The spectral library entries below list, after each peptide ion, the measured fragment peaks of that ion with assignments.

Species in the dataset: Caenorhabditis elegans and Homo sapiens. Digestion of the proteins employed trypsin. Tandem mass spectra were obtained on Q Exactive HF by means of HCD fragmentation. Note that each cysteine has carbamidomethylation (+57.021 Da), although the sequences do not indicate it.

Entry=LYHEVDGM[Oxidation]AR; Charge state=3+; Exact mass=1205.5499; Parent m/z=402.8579
              ProductMz  Relative intensity (%)                   label
=======================================================================
                84.0450                      13          E-H2O immonium
                84.0814                      37
                86.0971                     100            L/I immonium
               100.0759                       7
               101.0714                      10
               102.0554                      19              E immonium
               110.0634                       6
               110.0717                      89              H immonium
               112.0869                       6          R-NH3 immonium
               113.0710                       7
               115.0867                       6
               116.0707                       7
               120.0812                      36
               128.0706                       7
               129.0659                       8
               129.1026                      60
               129.1132                       6              R immonium
               130.0869                      30
               136.0760                      68              Y immonium
               141.0661                      10
               147.1130                      47
               155.1179                      10
               158.0919                      11                  y1-NH3
               159.0762                       9
               159.1130                       8
               166.0611                      13
               171.1494                      72
               173.1283                       9
               175.1191                      45                      y1
               183.1123                       8
               185.0909                       6
               186.0867                       8
               187.0706                       8
               187.1078                       6
               187.1443                       6
               189.0866                       8
               193.6106                       8
               197.6147                      17
               199.1437                      15
               201.1234                      16
               204.1351                       6
               205.0633                       7
               207.1126                       9
               215.1390                       7
               217.0822                      24
               218.1503                       6
               239.1139                       5
               240.1333                       9
               244.1658                       6
               246.1557                      17                      y2
               249.0986                      10
               249.1598                       6                      a2
               251.1501                       6
               258.1443                      20
               262.1381                       7
               266.1245                      20
               267.1062                      18
               273.1348                       8
               276.1552                      13
               284.1029                       9
               285.1265                       7
               288.2028                      46
               288.6662                      11
               301.1299                      32
               302.7064                       7
               305.1324                       6
               307.6692                      10
               323.1448                      18
               329.6469                       7
               330.1652                       6
               332.1924                      13
               382.1333                       6
               386.2139                      23                      a3
               389.2440                       8
               394.2202                      11
               414.2121                      13                      b3
               422.2145                      49
               428.7337                      19
               430.1740                      12            internal YHE
               433.7083                      11              y8-CH4SO++
               450.2138                      14                      y4
               465.7083                       9                    y8++
               472.2512                      17
               501.2401                      22                y5-CH4SO
               521.2238                       6
               521.7681                      40
               536.2539                      10
               537.2501                       5
               543.2554                       7                      b4
               553.7659                      10
               565.2363                       8                      y5
               571.3293                       8
               572.3220                      10
               600.3126                       5                y6-CH4SO
               605.3135                      33
               641.3264                      10
               657.3199                       6
               704.3798                       9
               729.3496                      14                y7-CH4SO
               793.3503                       8                      y7
$$$$
Estimated probability: 98%

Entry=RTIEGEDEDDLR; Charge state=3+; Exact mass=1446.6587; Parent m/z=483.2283
              ProductMz  Relative intensity (%)                   label
=======================================================================
               100.0762                       3
               101.0713                       4
               102.0555                      65              E immonium
               102.0919                       7
               110.0719                      11
               112.0872                       5          R-NH3 immonium
               115.0870                       8
               120.0814                       6
               127.0869                      31
               128.0712                       4
               129.0660                       5
               129.0910                       3
               129.1025                      22
               130.0499                      15
               130.0867                      12
               131.0818                       3
               136.0759                      10
               138.0551                       9
               141.0659                       7
               143.0816                       4
               147.1130                      21
               155.0816                       7
               157.1089                       3                  y1-H2O
               158.0927                       8                  y1-NH3
               159.0765                      13          internal EG-CO
               159.0911                       4
               169.0614                       5         internal EG-H2O
               170.0450                       7
               173.1286                       5
               175.0904                      22
               175.1192                      39                      y1
               181.0611                       7
               183.0759                       3
               183.1131                       4
               185.0569                       5
               187.0714                      19             internal EG
               187.1448                       3          internal TI-CO
               199.0717                       7
               201.1233                       7
               203.0846                       4
               204.1346                       5
               210.0519                       5
               212.1032                       3
               214.1310                       4
               215.1387                       5             internal TI
               217.0820                      15          internal ED-CO
               226.1176                       3
               227.0654                       8         internal ED-H2O
               233.1287                       3
               235.1185                       4
               239.1140                       5
               244.1654                       6
               245.0759                      11             internal ED
               258.1551                       9                      b2
               261.1553                       4
               268.1633                       3
               270.1094                       3
               271.1773                       6                  y2-NH3
               283.1407                       3
               288.2030                     100                      y2
               288.2395                       5
               296.1579                       4
               298.1008                       3
               301.1546                       3
               302.0983                       3            internal GED
               318.1777                       7
               335.1880                       3
               338.1836                       3
               343.2461                      22                      a3
               360.2203                       3
               371.2400                      32                      b3
               385.2185                       3                  y3-H2O
               385.2690                       3
               386.2041                       4                  y3-NH3
               395.1192                       3
               403.2300                      22                      y3
               472.2877                      11                      a4
               497.2792                       5
               500.2848                      37                      b4
               504.2544                       5
               518.2573                      30                      y4
               529.3077                       6                      a5
               539.2944                       4                  b5-H2O
               557.3049                      37                      b5
               591.3575                       5
               598.3311                       5
               629.2924                      10                  y5-H2O
               647.3008                      17                      y5
               658.3543                      12                      a6
               668.3381                       4                  b6-H2O
               669.3565                       3
               686.3491                      19                      b6
               736.3288                       3
               744.3182                       5                  y6-H2O
               746.4432                       4
               762.3326                      30                      y6
               783.3582                       3                  b7-H2O
               801.3782                      17                      b7
               872.6178                       3
               948.3799                       3
$$$$
Estimated probability: 99%

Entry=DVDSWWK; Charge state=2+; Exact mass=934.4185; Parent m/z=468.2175
              ProductMz  Relative intensity (%)                   label
=======================================================================
                70.0659                      10
                72.0771                       1
                72.0814                      18              V immonium
                74.0606                       3
                84.0450                       2
                84.0814                       8          K-NH3 immonium
                86.0971                      38
                87.0557                       3
                88.0400                      10                      a1
               101.0713                       2
               101.1083                       1              K immonium
               102.0553                       2
               110.0714                       4
               120.0810                       9
               123.0262                       2
               127.0867                       6
               128.0710                       1
               129.1025                      11                  y1-H2O
               130.0652                       3
               130.0863                       7                  y1-NH3
               136.0755                       5
               141.1025                       4
               142.0864                       7
               147.0453                       1
               147.1128                      17                      y1
               155.1184                       6
               159.0773                       2
               159.0917                      31              W immonium
               169.0974                       8
               170.0608                       2
               170.0809                       2
               171.1127                       1
               173.1284                      12
               175.1188                       3
               183.1131                      10
               183.1494                       4
               185.1288                       1
               185.1648                       4
               187.1078                     100                      a2
               199.1806                       2
               200.1180                       2
               200.1395                      40
               200.1613                       1
               201.1238                       3
               203.0659                       2             internal DS
               207.1130                       1
               211.1076                       1
               211.1448                       3
               213.1598                       3
               214.0977                       1
               215.1028                      12                      b2
               215.1383                       1
               228.1342                       8
               235.1073                       1
               237.1609                       1
               246.1250                       1          internal SW-CO
               274.1194                       3             internal SW
               276.1716                       2
               279.1718                       1
               282.1804                       2
               284.1242                       3
               288.1712                       2
               294.1812                       5
               298.1552                       2
               302.1345                       2                      a3
               302.7166                       2
               307.1654                       2
               315.1805                       1                  y2-H2O
               316.1655                       3                  y2-NH3
               328.1886                       1
               333.1917                      17                      y2
               334.0754                       1
               336.2255                       1
               341.2182                       3
               345.1720                       2
               361.1542                       1
               363.2041                       1
               371.1351                       9        internal DSW-H2O
               381.2132                       8
               389.1471                       5            internal DSW
               397.2064                       1
               415.2188                       1
               416.2329                       1
               431.1956                       1
               451.2402                       2
               466.3048                       1
               478.2282                       1
               496.2411                       9
               519.2692                       2                      y3
               577.2937                       2
               595.3112                      10
               606.3029                       5                      y4
               659.4126                       1
               659.5217                       1
               703.3257                       1                  y5-H2O
               704.3196                       1
               708.3958                      13
               721.3293                      14                      y5
               831.4664                       2
$$$$
Estimated probability: 95%